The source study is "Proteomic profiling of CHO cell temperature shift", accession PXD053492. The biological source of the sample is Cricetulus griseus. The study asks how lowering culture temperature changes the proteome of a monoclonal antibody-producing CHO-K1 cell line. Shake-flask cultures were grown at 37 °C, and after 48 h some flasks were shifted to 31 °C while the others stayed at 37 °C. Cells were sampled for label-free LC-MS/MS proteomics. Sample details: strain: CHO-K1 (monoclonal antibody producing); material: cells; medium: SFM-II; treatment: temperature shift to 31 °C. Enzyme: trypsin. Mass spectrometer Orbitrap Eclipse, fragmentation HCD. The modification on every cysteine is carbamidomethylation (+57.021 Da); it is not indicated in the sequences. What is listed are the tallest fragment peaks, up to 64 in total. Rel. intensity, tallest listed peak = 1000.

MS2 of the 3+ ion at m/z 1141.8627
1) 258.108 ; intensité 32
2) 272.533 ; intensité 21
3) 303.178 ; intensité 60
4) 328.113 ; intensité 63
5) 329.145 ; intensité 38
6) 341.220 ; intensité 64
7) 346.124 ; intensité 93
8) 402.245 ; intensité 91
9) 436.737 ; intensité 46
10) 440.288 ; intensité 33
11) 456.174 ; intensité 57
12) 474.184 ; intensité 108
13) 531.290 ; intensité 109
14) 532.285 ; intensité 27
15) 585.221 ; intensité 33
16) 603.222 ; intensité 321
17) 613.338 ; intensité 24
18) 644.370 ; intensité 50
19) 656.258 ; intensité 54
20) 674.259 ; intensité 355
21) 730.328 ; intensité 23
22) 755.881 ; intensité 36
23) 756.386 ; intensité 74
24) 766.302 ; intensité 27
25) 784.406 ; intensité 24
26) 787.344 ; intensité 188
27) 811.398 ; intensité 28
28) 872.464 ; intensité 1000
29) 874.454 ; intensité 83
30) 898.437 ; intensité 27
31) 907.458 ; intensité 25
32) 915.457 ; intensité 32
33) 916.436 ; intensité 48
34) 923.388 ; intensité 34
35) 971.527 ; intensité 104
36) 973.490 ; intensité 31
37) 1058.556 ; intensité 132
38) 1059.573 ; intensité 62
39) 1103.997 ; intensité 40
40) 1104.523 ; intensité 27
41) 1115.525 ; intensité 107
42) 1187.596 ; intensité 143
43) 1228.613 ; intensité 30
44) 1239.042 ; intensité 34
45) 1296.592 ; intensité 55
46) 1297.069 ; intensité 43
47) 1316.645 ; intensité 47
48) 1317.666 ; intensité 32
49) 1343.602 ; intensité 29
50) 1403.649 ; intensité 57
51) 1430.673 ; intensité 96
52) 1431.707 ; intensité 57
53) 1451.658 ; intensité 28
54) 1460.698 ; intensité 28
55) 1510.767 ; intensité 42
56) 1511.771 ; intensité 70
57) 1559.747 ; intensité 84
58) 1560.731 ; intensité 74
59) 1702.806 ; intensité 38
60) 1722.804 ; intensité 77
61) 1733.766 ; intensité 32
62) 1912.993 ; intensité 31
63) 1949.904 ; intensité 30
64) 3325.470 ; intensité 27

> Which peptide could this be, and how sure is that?
(ac)-SDTQEAISQLLDMNLYENEESVPMIEGGLR - 99%

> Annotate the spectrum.
y8 (872.464) | b6 (674.259) | b5 (603.222) | b7 (787.344) | y11 (1187.596) | y10 (1058.556) | y5 (531.290) | b4 (474.184) | b10 (1115.525) | y9 (971.527) | y13 (1430.673) | b3 (346.124) | y4 (402.245) | y14 (1559.747) | y15 (1722.804) | b3-H2O (328.113) | b4-H2O (456.174) | b6-H2O (656.258) | y6 (644.370) | y12 (1316.645) | y8²⁺ (436.737) | internal QEA (329.145) | b5-H2O (585.221) | internal QE (258.108) | b11 (1228.613) | y17 (1949.904)

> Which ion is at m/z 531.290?
m/z 531.290 is y5: the last 5 residues (EGGLR), charge 1+.